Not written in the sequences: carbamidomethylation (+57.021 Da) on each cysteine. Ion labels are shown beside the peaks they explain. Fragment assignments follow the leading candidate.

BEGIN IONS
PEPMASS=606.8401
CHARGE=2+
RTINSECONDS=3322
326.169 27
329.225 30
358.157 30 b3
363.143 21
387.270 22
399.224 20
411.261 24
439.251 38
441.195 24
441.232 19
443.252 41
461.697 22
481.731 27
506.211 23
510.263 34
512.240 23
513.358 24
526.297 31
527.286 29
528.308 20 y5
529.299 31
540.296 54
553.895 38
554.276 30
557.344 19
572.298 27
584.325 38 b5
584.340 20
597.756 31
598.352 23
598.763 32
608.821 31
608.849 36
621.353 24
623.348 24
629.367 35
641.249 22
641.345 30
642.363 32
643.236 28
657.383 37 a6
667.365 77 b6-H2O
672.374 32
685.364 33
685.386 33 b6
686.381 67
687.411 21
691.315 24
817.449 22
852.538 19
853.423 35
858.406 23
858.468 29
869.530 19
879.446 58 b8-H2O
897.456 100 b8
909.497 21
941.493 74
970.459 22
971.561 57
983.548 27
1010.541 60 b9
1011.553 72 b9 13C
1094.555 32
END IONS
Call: LEDLLTPDIIA, confident, 99%
Modified residues: none
Elemental formula: C55H93N11O19
Calculated mass: 1211.6649 Da
Error: +0.6 ppm
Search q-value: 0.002
Protein's organism: Caulobacter vibrioides
Observed mass: 1211.666 Da
Order not shown by the fragments: L1-D3, P7-D8, I10-A11

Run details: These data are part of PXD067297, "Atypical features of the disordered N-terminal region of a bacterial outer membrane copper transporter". The sample analysed here came from Caulobacter vibrioides NA1000. The sample: strain: NA1000; medium: PYE. The protein sample was treated with trypsin for digestion. The instrument was timsTOF Pro.